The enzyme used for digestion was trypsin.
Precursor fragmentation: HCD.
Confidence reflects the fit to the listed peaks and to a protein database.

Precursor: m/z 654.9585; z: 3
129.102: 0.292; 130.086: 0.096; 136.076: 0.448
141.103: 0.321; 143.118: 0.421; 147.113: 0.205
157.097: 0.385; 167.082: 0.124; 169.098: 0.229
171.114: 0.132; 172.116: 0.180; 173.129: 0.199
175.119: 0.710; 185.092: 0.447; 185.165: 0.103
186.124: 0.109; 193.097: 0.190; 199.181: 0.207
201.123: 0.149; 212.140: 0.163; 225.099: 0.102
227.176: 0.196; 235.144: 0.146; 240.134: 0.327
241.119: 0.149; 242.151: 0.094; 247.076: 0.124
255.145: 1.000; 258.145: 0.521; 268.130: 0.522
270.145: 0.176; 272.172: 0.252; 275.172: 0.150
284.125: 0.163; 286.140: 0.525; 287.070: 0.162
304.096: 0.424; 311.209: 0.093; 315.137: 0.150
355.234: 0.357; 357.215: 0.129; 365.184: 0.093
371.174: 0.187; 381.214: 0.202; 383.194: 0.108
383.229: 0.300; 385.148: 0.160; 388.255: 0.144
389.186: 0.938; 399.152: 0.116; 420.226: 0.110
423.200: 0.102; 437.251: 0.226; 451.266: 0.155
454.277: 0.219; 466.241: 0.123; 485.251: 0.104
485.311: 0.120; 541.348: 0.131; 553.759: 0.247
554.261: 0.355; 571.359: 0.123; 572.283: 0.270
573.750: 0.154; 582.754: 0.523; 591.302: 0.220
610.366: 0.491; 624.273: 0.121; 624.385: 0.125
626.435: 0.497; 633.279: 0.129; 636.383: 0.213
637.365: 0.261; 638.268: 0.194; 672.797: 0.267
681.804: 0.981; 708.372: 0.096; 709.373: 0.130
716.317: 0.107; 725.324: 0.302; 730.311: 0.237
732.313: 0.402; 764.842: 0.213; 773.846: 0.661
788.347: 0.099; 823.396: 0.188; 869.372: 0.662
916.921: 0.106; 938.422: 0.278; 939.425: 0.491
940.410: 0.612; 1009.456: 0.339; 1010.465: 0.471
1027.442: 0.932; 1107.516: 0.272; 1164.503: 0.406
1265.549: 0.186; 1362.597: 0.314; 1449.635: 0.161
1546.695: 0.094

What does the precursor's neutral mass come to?
1961.854 Da, i.e. (m/z − 1.00728) × 3.

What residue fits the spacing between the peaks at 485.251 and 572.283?
Here the gap is 87.032, a match for serine (S) with its residue mass of 87.032.

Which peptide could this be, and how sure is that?
1. MN[Deamidated]GLPSPTHSAHC[Carbamidomethyl]SFYR | 0.99

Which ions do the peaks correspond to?
y11^2 at 681.80, y8 at 1027.44, y1 at 175.12, y6 at 869.37, y13^2 at 773.85, y7 at 940.41, N[Deamidated]GL internal at 286.14, y9^2 at 582.75, Y immonium at 136.08, b3 at 304.10, y9 at 1164.50, y5 at 732.31, y11 at 1362.60, y12^2 at 725.32, y4 at 572.28, y11-H2O^2 at 672.80, y13-H2O^2 at 764.84, y10 at 1265.55, b3-NH3 at 287.07, y12 at 1449.64, y9-H2O^2 at 573.75, y10^2 at 633.28, b2 at 247.08, y10-H2O^2 at 624.27, N[Deamidated]GLP internal at 383.19, y12-H2O^2 at 716.32, y3 at 485.25, SPTH internal at 423.20, y13 at 1546.70

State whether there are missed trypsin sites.
The peptide contains none.

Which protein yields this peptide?
Neuronal migration protein doublecortin (DCX, O43602), residues 23 to 39.